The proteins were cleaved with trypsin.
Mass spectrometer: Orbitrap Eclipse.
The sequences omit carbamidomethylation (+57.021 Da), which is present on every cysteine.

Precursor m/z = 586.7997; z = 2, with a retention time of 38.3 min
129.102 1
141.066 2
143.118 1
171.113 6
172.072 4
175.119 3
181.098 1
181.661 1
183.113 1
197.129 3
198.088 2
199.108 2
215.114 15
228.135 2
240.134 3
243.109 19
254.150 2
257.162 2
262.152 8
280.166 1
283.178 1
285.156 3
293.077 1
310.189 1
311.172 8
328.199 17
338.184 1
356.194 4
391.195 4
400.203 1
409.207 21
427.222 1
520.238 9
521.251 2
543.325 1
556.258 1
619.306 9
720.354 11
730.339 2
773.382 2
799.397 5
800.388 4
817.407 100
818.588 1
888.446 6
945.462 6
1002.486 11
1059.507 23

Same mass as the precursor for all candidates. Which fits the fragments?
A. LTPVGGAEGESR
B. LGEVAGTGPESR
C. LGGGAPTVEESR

Result: C, LGGGAPTVEESR. Series b and y, matched ions: 4 for A, 6 for B and 16 for C.

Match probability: 0.99
Interpreted peaks: 175.119: y1; 262.152: y2; 391.195: y3; 520.238: y4; 619.306: y5; 720.354: y6; 817.407: y7; 409.207: y7(2+); 888.446: y8; 945.462: y9; 1002.486: y10; 1059.507: y11; 171.113: b2; 228.135: b3; 285.156: b4; 356.194: b5; 799.397: y7-H2O; 800.388: y7-NH3; 400.203: y7-H2O(2+); 521.251: y11-H2O(2+); 338.184: b5-H2O; 143.118: a2; 257.162: a4; 328.199: a5; 172.072: int GGG; 181.098: int PT-H2O; 199.108: int PT; 243.109: int GGGA; 427.222: int PTVE